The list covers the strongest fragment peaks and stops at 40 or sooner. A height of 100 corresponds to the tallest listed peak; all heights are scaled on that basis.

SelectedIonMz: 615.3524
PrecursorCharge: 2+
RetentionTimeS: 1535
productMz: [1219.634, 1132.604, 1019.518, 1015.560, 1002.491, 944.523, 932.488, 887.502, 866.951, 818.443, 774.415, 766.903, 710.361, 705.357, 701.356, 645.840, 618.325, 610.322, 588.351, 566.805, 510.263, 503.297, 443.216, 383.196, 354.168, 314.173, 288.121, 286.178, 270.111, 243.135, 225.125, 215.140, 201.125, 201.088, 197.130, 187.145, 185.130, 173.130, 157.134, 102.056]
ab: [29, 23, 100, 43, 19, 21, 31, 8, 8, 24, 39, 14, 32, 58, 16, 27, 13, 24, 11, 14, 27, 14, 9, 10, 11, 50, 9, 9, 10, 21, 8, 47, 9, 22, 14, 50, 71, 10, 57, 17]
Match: TIAGLGEAAALSR, probable
Chemical formula: C52H92N16O18
Precursor mass error: +10.3 ppm
Share of listed intensity explained: 25%
Bonds covered: 5 of 12
Protein match: Ancillary SecYEG translocon subunit/Cell division coordinator CpoB TPR domain-containing protein (C3Y92_12335, A0A4P6HLB0)
Protein positions: 128-140
Measured neutral mass: 1228.690 Da
Stretches of unproven order: T1-I2, G6-E7, A8-R13
What each peak is: 102.056 = imm E, 187.145 = a(2), 197.130 = b(2)-H2O, 215.140 = b(2), 286.178 = b(3), 588.351 = y(6), 774.415 = y(8), 887.502 = y(9), 944.523 = y(10), 1015.560 = y(11)
Likely also present: LAEIEASISNLSDEKAR (3+, m/z 615.99): 185.130 = b(2), 314.173 = b(3), 503.297 = y(4), 618.325 = y(5), 705.357 = y(6), 818.443 = y(7), 932.488 = y(8), 1019.518 = y(9), 1132.604 = y(10), 1219.634 = y(11)

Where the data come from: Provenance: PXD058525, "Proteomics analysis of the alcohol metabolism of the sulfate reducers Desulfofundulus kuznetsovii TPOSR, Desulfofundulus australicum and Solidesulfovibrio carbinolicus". Experimental condition: material: cells; genotype: wild type; treatment: electron donor: ethanol; dose: 20 mM; medium: sulfate basal medium with cobalt and vitamin B12; time: mid-exponential phase. Proteins were proteolysed with trypsin. Spectra from Orbitrap Exploris 480, fragmentation method HCD.